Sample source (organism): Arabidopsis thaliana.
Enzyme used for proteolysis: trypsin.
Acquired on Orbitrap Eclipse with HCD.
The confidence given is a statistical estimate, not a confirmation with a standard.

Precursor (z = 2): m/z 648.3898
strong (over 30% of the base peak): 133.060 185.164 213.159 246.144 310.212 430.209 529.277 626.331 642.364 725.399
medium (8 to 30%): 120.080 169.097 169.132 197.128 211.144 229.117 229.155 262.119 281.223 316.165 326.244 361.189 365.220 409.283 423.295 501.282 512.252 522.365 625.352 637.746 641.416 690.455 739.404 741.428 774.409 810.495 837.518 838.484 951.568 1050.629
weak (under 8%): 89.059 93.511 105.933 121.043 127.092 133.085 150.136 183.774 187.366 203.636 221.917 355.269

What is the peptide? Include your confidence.
IVLPVPAFNVIN (0.99)

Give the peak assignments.
y1 = 133.060 | y2 = 246.144 | y7 = 774.409 | b2 = 213.159 | b3 = 326.244 | b4 = 423.295 | b5 = 522.365 | b7 = 690.455 | b8 = 837.518 | b9 = 951.568 | b10 = 1050.629 | y2-NH3 = 229.117 | a2 = 185.164 | int. PA = 169.097 | int. PV-CO = 169.132 | int. PV = 197.128 | int. LP = 211.144 | int. FN = 262.119 | int. VLP = 310.212 | int. PAF = 316.165 | int. PAFN = 430.209 | int. PAFNV = 529.277 | int. PVPAFN = 626.331 | Imm-F = 120.080